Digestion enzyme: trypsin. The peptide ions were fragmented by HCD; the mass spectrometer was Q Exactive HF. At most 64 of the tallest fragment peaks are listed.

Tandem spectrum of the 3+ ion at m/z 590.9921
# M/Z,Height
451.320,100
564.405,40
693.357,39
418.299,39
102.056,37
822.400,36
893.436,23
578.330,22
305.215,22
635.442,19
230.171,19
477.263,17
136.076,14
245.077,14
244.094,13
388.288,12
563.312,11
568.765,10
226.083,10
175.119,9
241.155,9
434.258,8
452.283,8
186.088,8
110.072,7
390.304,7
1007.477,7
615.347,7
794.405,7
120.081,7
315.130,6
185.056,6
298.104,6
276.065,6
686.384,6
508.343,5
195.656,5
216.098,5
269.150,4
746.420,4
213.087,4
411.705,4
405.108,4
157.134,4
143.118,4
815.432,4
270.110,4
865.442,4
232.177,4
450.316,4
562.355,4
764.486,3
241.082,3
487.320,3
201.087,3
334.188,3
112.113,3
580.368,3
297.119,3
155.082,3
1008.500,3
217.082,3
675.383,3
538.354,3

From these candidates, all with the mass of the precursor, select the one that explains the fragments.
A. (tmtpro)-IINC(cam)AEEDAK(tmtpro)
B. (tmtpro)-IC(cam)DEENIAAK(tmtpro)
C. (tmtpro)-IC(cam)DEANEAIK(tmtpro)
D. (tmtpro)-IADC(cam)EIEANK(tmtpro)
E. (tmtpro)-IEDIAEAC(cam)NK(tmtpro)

(tmtpro)-IC(cam)DEANEAIK(tmtpro), listed as C. Compare the matched b and y ions: 2 for A, 5 for B, 10 for C, 3 for D and 2 for E.

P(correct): 99%
Interpreted peaks: {"imm E": 102.056, "internal AN": 186.088, "internal EA": 201.087, "internal NE-CO": 216.098, "internal DE-CO": 217.082, "internal NE-H2O": 226.083, "internal NE": 244.094, "internal DE": 245.077, "internal C(cam)D": 276.065, "internal EAN-H2O": 297.119, "cleaved tag": 305.215, "internal EAN": 315.130, "a1": 390.304, "internal C(cam)DE": 405.108, "b1": 418.299, "y1": 451.320, "y2": 564.405, "b2": 578.330, "y3": 635.442, "b3": 693.357, "y4": 764.486, "a4": 794.405, "b4": 822.400, "a5": 865.442, "b5": 893.436, "b6": 1007.477}